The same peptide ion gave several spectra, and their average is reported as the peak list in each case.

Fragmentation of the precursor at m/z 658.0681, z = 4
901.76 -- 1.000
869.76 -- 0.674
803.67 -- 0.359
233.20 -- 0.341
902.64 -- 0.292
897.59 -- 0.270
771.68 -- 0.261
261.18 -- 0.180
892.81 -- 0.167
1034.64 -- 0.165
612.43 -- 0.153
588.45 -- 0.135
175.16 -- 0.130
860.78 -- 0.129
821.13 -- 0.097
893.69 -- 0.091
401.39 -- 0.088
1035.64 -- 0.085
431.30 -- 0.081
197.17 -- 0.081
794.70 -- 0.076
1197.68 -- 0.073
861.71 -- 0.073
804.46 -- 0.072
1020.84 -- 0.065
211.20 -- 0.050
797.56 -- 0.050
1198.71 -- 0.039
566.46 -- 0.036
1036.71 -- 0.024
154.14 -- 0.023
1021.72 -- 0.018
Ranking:
#1 ESPYLTHPVFNM[+15.9949]YHTEHELLR - 90%
Bond coverage: 9 of 20
Residues the ladder does not order: E1-L5, T6-H7, P8-V9, F10-M12, E16-E18
Annotated peaks: y1+ at 175.16, y3+ at 401.39, b15+++ at 612.43, y12-H2O++ at 794.70, y12++ at 803.67, y7+ at 897.59, y14++ at 901.76, y16++ at 1020.84, y8+ at 1034.64, y8+ isotope at 1035.64, y9+ at 1197.68, y9+ isotope at 1198.71

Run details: Taxon: Zea mays. Fragmented using HCD. Expect fragment mass errors of up to 0.5 m/z.